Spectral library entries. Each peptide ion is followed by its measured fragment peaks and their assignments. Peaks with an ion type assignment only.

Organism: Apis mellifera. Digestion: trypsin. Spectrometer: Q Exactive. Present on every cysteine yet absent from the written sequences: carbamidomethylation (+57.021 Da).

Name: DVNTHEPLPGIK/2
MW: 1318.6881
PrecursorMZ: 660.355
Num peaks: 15
110.07 24 imm(H)
129.10 100 y_1-H2O
130.09 47 y_1-NH3
147.11 62 y_1
187.11 70 a_2
215.10 24 b_2
260.20 20 y_2
329.14 9 b_3
414.27 90 y_4
624.41 58 y_6
696.30 48 b_6
735.44 13 y_7-H2O
753.46 15 y_7
890.51 13 y_8
906.44 31 b_8
P(correct): 90%

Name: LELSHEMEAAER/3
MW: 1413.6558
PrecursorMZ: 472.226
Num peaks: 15
110.07 71 imm(H)
175.12 46 y_1
215.14 46 a_2
243.13 21 b_2
338.18 3 internal-LSH
354.14 9 internal-SHE
375.20 10 y_3
446.23 21 y_4
467.23 8 internal-ELSH
530.23 11 y_9^2
706.32 68 y_6
817.34 11 y_7-H2O
835.36 100 y_7
972.41 55 y_8
1059.45 11 y_9
P(correct): 99%

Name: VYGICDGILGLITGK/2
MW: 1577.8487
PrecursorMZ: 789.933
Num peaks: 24
129.10 21 y_1-H2O
130.09 23 y_1-NH3
133.04 8 imm(C(cam))
136.08 100 imm(Y)
147.11 11 y_1
186.12 5 y_2-H2O
204.13 16 y_2
235.14 46 a_2
263.14 30 b_2
272.16 5 internal-ITG
284.20 7 internal-GIL
286.14 3 internal-DGI
305.18 33 y_3
320.16 55 b_3
333.09 7 internal-CDG
334.18 3 internal-YGI
418.26 19 y_4
446.17 9 internal-GICD
531.35 6 y_5
588.37 32 y_6
871.56 25 y_9
986.60 15 y_10
1128.61 4 y_11-H2O
1146.62 48 y_11
P(correct): 99%